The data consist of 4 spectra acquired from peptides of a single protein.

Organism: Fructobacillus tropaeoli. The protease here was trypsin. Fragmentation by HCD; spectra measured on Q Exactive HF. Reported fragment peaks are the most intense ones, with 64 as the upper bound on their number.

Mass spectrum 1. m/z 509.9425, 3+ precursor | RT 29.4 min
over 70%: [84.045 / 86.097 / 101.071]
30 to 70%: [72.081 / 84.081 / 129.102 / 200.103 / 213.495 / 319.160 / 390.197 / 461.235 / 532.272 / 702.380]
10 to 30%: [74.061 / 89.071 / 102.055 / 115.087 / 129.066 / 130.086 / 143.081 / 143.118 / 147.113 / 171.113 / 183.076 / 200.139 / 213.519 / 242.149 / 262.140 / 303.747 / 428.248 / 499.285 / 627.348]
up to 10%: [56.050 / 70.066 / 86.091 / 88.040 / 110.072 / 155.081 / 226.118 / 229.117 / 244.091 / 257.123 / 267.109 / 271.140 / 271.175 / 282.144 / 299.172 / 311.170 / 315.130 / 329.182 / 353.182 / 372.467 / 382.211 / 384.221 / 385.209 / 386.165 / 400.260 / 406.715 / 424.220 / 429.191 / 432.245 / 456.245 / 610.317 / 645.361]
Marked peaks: 147.113 y1 +K, 74.061 y1++, 262.140 y2 +D, 319.160 y3 +G, 390.197 y4 +A, 461.235 y5 +A, 532.272 y6 +A, 645.361 y7 +L, 702.380 y8 +G, 200.139 b2 +AK, 329.182 b3 +E, 428.248 b4 +V, 499.285 b5 +A, 627.348 b6 +Q, 129.102 y1-H2O, 130.086 y1-NH3, 406.715 y9-H2O++, 311.170 b3-H2O, 610.317 b6-NH3, 115.087 AA-CO internal, 129.066 AG internal, 143.081 AA internal, 143.118 VA-CO internal, 171.113 VA internal, 200.103 AQ internal, 229.117 EV internal, 242.149 GLA internal, 244.091 AGD internal, 257.123 AQG internal, 271.140 AQA internal, 299.172 VAQ internal, 315.130 AAGD internal, 72.081 V immonium, 84.045 E-H2O immonium, 84.081 K-NH3 immonium, 86.097 L/I immonium, 88.040 D immonium, 101.071 Q immonium, 102.055 E immonium
Match: AKEVAQAQGLAAAGDK [99%]

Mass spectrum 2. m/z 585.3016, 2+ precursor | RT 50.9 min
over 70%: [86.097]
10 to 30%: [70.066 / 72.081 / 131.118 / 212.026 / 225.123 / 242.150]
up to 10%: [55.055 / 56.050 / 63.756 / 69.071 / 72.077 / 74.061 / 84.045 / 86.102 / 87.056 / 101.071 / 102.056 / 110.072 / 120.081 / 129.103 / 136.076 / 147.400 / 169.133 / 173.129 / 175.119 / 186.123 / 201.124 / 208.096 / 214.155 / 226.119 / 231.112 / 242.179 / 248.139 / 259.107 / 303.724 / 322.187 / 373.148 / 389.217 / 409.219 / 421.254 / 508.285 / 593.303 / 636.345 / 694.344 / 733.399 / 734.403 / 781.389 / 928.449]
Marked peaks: 175.119 y1 +R, 322.187 y2 +F, 421.254 y3 +V, 593.303 y5 +GD, 694.344 y6 +T, 781.389 y7 +S, 928.449 y8 +F, 242.150 b2 +IQ, 389.217 b3 +F, 225.123 b2-NH3, 214.155 a2, 72.081 V immonium, 74.061 T immonium, 84.045 Q-NH3 immonium, 86.097 L/I immonium, 101.071 Q immonium, 120.081 F immonium
Match: IQFSTGDVFR [99%]
Likely co-fragmented peptide: EFNVEATVGAPQVAYR (3+), giving 409.219 y3, 508.285 y4, 636.345 y5, 733.399 y6

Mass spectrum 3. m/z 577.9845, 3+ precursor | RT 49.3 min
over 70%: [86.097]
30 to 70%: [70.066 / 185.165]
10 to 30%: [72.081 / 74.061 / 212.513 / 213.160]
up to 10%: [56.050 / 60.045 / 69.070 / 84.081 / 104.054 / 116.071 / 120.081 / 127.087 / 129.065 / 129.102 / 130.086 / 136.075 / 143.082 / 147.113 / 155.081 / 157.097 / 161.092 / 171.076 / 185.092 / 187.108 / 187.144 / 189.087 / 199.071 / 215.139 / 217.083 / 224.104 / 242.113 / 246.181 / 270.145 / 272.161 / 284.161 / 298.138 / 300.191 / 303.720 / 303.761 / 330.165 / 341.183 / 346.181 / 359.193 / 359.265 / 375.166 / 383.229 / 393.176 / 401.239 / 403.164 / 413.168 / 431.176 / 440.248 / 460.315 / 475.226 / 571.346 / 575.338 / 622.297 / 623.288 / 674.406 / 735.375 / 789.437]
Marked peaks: 147.113 y1 +K, 74.061 y1++, 246.181 y2 +V, 359.265 y3 +I, 460.315 y4 +T, 575.338 y5 +D, 674.406 y6 +V, 789.437 y7 +D, 213.160 b2 +IV, 300.191 b3 +S, 401.239 b4 +T, 571.346 b6 +LG, 129.102 y1-H2O, 130.086 y1-NH3, 383.229 b4-H2O, 185.165 a2, 127.087 GP-CO internal, 155.081 GP internal, 157.097 PS-CO internal, 161.092 ST-CO internal, 171.076 ST-H2O internal, 185.092 PS internal, 187.108 VS internal, 187.144 TL-CO internal, 189.087 ST internal, 199.071 TD-H2O internal, 215.139 TL internal, 217.083 TD internal, 224.104 GPS-H2O internal, 242.113 GPS internal, 272.161 TLG internal, 330.165 DTI internal, 359.193 STLG internal, 431.176 TDVD internal, 60.045 S immonium, 70.066 P immonium, 72.081 V immonium, 84.081 K-NH3 immonium, 86.097 L/I immonium
Match: IVSTLGPSSTDVDTIVK [99%]

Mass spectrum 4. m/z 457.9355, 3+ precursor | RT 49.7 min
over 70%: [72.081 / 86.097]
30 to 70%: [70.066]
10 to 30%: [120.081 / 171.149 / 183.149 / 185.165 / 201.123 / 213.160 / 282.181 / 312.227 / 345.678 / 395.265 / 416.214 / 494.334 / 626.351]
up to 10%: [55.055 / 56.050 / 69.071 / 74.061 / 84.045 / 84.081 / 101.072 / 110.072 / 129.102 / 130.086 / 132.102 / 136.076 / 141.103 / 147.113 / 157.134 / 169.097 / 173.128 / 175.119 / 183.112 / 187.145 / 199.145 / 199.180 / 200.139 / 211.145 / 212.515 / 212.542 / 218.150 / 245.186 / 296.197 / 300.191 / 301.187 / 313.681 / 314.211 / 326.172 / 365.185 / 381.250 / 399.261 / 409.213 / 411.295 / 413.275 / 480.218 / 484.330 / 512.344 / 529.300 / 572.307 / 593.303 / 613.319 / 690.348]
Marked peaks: 147.113 y1 +K, 74.061 y1++, 218.150 y2 +A, 365.185 y3 +M(ox), 690.348 y6 +PID, 345.678 y6++, 213.160 b2 +IV, 312.227 b3 +V, 411.295 b4 +V, 512.344 b5 +T, 129.102 y1-H2O, 130.086 y1-NH3, 200.139 y2-H2O, 201.123 y2-NH3, 301.187 y3-CH4SO, 416.214 y4-CH4SO, 529.300 y5-CH4SO, 626.351 y6-CH4SO, 313.681 y6-CH4SO++, 494.334 b5-H2O, 185.165 a2, 141.103 AP-CO internal, 169.097 AP internal, 171.149 VV-CO internal, 183.149 PI-CO internal, 199.145 VV internal, 211.145 PI internal, 282.181 API internal, 300.191 VVT internal, 326.172 PID internal, 381.250 VAPI internal, 399.261 VVVT internal, 70.066 P immonium, 72.081 V immonium, 84.081 K-NH3 immonium, 86.097 L/I immonium
Match: IVVVTVAPIDM(ox)AK [99%]

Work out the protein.
Pyruvate kinase (FTRO_0020520, A0A3F3GXP2).

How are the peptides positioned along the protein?
IVSTLGPSSTDVDTIVK (6-22), IQFSTGDVFR (82-91), AKEVAQAQGLAAAGDK (434-449), IVVVTVAPIDMAK (450-462).

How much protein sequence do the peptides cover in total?
The peptides include 56 of the 472 residues of the protein (12%).